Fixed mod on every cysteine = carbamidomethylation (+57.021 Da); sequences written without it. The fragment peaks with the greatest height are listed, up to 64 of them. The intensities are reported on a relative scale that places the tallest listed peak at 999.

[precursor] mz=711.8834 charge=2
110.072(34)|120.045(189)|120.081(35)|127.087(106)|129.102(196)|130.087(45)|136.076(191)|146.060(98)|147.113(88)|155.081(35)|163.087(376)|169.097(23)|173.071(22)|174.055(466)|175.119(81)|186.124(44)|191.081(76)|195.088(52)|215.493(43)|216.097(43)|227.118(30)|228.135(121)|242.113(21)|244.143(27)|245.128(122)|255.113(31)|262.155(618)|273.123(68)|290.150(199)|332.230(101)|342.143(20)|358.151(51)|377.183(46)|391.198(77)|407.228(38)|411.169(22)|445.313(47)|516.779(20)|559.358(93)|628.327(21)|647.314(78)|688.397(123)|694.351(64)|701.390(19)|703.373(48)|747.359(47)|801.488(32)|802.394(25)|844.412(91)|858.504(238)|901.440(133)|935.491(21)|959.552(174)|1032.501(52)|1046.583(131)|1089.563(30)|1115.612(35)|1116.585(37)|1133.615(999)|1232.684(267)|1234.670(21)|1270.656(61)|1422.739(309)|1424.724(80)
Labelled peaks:
147.113 y(1)
332.230 y(3)
445.313 y(4)
559.358 y(5)
688.397 y(6)
801.488 y(7)
858.504 y(8)
959.552 y(9)
1046.583 y(10)
1133.615 y(11)
1232.684 y(12)
290.150 b(2)
377.183 b(3)
129.102 y(1)-H2O
130.087 y(1)-NH3
1115.612 y(11)-H2O
1116.585 y(11)-NH3
163.087 a(1)
262.155 a(2)
703.373 precursor-NH3²⁺
186.124 internal GK
228.135 internal NI
Proposed peptide: W[+3.9949]VSSTGIENIGKK
Confidence: 90%
Calculated mass: 1421.7514 Da
Mass error: +0.6 ppm
Share of listed intensity explained: 57%
Cleavages seen: 11 of 12
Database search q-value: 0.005
Protein match: Ribulose bisphosphate carboxylase/oxygenase activase, chloroplastic (LOC100836073, I1IJ15)
Protein's organism: Brachypodium distachyon
Neutral mass: 1421.752 Da

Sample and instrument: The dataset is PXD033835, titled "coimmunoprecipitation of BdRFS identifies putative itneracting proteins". Source organism: Brachypodium distachyon. Sample conditions: material: leaf; health: healthy; extract: co-immunoprecipitation eluate, in-gel trypsin digest. Cleavage enzyme: trypsin. Which instrument? Q Exactive HF. Processing: isotope clusters collapsed and converted to charge 1; other peaks left as measured.